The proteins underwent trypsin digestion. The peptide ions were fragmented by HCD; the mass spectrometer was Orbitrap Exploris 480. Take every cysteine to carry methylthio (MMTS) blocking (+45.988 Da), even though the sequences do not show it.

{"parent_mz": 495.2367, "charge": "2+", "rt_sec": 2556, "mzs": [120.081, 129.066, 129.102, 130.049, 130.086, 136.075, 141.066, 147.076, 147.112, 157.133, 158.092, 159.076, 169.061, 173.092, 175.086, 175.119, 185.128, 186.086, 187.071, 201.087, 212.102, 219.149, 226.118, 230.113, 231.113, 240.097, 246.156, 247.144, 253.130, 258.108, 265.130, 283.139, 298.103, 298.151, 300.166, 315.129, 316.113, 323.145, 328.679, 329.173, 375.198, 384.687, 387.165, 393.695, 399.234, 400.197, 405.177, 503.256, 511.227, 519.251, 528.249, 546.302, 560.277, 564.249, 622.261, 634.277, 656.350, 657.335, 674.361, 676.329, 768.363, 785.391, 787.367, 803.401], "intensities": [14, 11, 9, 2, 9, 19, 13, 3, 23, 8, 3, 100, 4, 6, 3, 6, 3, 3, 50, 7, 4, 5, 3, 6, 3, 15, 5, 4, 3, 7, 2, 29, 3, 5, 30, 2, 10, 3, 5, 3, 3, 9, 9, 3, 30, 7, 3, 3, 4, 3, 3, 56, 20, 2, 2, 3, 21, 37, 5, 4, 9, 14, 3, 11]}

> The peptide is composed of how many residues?
A total of 8 residues.

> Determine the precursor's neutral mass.
It comes to 988.459 Da, via (m/z − 1.00728) × 2.

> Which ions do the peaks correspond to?
147.112 (y1 +K); 300.166 (y2 +H[Oxidation]); 399.234 (y3 +V); 546.302 (y4 +F); 674.361 (y5 +Q); 803.401 (y6 +E); 187.071 (b2 +DA); 316.113 (b3 +E); 129.102 (y1-18); 130.086 (y1-17); 283.139 (y2-17); 657.335 (y5-17); 329.173 (y5-17^2); 785.391 (y6-18); 393.695 (y6-17^2); 169.061 (b2-18); 298.103 (b3-18); 159.076 (a2); 173.092 (int AE-28); 201.087 (int AE); 219.149 (int FV-28); 230.113 (int EQ-28); 240.097 (int EQ-18); 247.144 (int FV); 253.130 (int VH[Oxidation]); 258.108 (int EQ); 387.165 (int EQF-18); 400.197 (int FVH[Oxidation]); 405.177 (int EQF); 120.081 (imm. F)

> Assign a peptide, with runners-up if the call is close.
DAEQFVH[Oxidation]K
Confidence in the match: fairly high
Runners-up: none found

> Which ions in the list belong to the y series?
y1, y2, y3, y4, y5 and y6.

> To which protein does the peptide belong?
Uncharacterized protein (AXG93_3109s1020, A0A176VS93), residues 9 to 16; it is shared, with other genes numbering 1.

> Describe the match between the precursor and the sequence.
The expected m/z is 495.2380, making the error -2.6 ppm.